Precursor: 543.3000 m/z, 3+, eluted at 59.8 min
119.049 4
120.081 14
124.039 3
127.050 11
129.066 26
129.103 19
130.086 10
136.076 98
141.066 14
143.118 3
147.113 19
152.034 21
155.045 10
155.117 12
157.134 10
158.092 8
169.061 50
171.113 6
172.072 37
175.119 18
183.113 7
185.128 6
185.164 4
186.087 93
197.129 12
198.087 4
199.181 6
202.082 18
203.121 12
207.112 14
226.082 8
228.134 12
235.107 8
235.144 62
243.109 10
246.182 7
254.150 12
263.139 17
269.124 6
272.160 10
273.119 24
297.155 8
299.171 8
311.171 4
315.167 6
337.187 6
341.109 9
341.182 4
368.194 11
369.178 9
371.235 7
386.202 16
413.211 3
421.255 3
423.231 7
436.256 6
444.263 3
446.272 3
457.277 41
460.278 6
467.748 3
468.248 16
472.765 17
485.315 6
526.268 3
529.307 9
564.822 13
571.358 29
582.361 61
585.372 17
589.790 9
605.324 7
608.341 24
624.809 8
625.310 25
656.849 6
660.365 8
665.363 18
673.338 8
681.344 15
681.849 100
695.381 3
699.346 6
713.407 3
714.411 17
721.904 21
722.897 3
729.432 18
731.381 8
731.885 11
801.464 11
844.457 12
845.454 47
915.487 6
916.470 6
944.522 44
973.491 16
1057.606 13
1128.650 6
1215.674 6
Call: GQLNSAIVMEKPNVK
Match probability: 99%
Molecular formula: C70H122N20O22S
Monoisotopic mass: 1626.8763 Da
Bonds covered: 12 of 14
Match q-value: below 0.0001
Protein: vesicle-fusing ATPase (NEMVEDRAFT_v1g245819, A7SK75)
Position in protein: 116-130
Protein's organism: Nematostella vectensis
Measured neutral mass: 1626.878 Da
Order not fixed by the main ion series: G1-Q2, P12-N13
Assignments:
- 129.103: y1-H2O
- 130.086: y1-NH3
- 147.113: y1
- 158.092: a2
- 169.061: b2-NH3
- 186.087: b2
- 246.182: y2
- 254.150: internal SAI-H2O
- 272.160: internal SAI
- 273.119: internal NSA
- 297.155: internal LNS-H2O
- 299.171: b3
- 311.171: internal PNV
- 315.167: internal LNS
- 386.202: internal LNSA
- 413.211: b4
- 423.231: y7++
- 457.277: y4
- 472.765: y8++
- 529.307: y9++
- 564.822: y10++
- 585.372: y5
- 608.341: y11++
- 656.849: y12-NH3++
- 665.363: y12++
- 714.411: y6
- 721.904: y13++
- 845.454: y7
- 944.522: y8
- 1057.606: y9
- 1128.650: y10
- 1215.674: y11

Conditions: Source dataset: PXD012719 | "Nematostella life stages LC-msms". Species sampled: Nematostella vectensis. The digest was prepared with trypsin. Which instrument and fragmentation? Q Exactive and HCD.